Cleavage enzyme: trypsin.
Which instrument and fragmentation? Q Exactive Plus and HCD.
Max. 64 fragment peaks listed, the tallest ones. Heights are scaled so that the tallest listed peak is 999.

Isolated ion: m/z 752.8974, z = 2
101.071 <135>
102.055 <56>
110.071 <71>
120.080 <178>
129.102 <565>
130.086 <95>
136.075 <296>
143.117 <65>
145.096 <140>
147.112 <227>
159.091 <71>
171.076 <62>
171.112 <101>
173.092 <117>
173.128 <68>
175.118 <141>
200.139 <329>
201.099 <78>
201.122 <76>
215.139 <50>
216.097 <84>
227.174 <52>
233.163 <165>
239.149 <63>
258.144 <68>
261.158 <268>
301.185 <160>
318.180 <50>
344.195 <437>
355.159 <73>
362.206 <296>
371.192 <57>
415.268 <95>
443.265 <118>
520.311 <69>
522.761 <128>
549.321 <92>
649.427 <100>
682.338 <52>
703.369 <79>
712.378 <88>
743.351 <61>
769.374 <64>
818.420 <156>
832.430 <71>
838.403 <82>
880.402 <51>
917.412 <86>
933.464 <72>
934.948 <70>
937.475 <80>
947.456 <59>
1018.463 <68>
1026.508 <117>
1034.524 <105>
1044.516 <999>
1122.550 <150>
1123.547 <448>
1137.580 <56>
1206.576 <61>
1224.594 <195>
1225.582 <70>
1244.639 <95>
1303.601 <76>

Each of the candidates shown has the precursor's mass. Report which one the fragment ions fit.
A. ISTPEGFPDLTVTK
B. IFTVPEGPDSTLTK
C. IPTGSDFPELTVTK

Choice B (IFTVPEGPDSTLTK).

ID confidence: 99%
Peak labels: 147.112 -> y1, 549.321 -> y5, 818.420 -> y8, 947.456 -> y9, 1044.516 -> y10, 522.761 -> y10++, 1244.639 -> y12, 261.158 -> b2, 362.206 -> b3, 129.102 -> y1-H2O, 130.086 -> y1-NH3, 1026.508 -> y10-H2O, 344.195 -> b3-H2O, 443.265 -> b4-H2O, 233.163 -> a2, 102.055 -> imm. E, 120.080 -> imm. F